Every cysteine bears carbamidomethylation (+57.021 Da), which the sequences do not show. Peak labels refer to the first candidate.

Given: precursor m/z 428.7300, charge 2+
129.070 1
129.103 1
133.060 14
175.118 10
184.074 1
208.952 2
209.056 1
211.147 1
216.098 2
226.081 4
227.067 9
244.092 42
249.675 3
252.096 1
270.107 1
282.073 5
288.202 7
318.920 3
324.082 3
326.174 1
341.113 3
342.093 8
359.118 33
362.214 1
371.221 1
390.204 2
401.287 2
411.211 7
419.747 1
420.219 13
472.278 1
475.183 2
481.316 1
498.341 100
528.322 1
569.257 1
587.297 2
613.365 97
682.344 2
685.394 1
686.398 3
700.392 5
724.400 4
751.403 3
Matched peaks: 498.341 = y4; 613.365 = y5; 244.092 = b2; 359.118 = b3; 420.219 = p-NH3++; 175.118 = y1; 227.067 = b2-NH3; 342.093 = b3-NH3; 288.202 = y2; 724.400 = y6-NH3; 226.081 = b2-H2O; 341.113 = b3-H2O; 249.675 = y4++; 682.344 = b6; 401.287 = y3; 216.098 = a2; 362.214 = y6-H2O++; 569.257 = b5; 371.221 = y6++; 481.316 = y4-NH3
Top hit: DQDPILR - 99%
Modifications: none | Elemental formula: C36H61N11O13 | Error: +0.5 ppm | Explained intensity: 84% | Order not fixed by the main ion series: none

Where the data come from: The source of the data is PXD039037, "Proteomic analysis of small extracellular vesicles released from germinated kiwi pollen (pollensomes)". Sample organism: Actinidia chinensis. EVs pelleted by ultracentrifugation (100000 g) from germination medium, lysed in RIPA, S-trap trypsin digestion, RP-HPLC (C18 microflow) on TripleTOF 6600+, data-dependent acquisition (Top 30). Recorded for this sample: material: extracellular vesicles from pollen; treatment: germinated pollen; medium: germination medium (10% sucrose, boric acid, calcium nitrate). The protease here was trypsin. Acquisition instrument: TripleTOF 6600.